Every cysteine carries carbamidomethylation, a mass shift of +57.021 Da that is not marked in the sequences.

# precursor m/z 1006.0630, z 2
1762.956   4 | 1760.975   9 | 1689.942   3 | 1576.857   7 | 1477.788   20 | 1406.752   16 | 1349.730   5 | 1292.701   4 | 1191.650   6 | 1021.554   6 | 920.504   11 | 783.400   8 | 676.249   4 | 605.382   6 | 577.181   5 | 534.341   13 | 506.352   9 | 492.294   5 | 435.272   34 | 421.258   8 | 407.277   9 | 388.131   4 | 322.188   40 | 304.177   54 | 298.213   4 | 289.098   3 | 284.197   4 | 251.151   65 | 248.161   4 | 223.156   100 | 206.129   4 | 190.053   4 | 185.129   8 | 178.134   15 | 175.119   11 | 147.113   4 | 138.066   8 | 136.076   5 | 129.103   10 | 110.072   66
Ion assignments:
- 175.119: y1 +R
- 920.504: y7
- 1021.554: y8 +T
- 1191.650: y10 +GI
- 1292.701: y11 +T
- 1349.730: y12 +G
- 1406.752: y13 +G
- 1477.788: y14 +A
- 1576.857: y15 +V
- 1689.942: y16 +L
- 1760.975: y17 +A
- 251.151: b2 +HI
- 322.188: b3 +A
- 435.272: b4 +L
- 534.341: b5 +V
- 605.382: b6 +A
- 304.177: b3-H2O
- 223.156: a2
- 407.277: a4
- 185.129: internal IA
- 284.197: internal ALV
- 298.213: internal IAL
- 110.072: imm. H
- 136.076: imm. Y
Peptide call: HIALVAGGTGITPMYQLIR (99%)
Elemental formula: C91H151N25O24S
Calculated mass: 2010.1085 Da
Error: +1.5 ppm
Explained intensity: 84%
Bond coverage: 11 of 18
Measured neutral mass: 2010.111 Da
Stretches of unproven order: H1-I2, G10-I11, P13-I18

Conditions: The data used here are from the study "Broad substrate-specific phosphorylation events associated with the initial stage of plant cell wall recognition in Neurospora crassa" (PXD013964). The sample originates from Neurospora crassa. Sample details: strain: FGSC 2489; genotype: wild type; medium: Vogel's salts, pre-grown on 2% sucrose; treatment: D-galacturonic acid + L-rhamnose; dose: 1 mM each; time: 2 minute. The protein sample was treated with trypsin for digestion. MS/MS acquired on Q Exactive.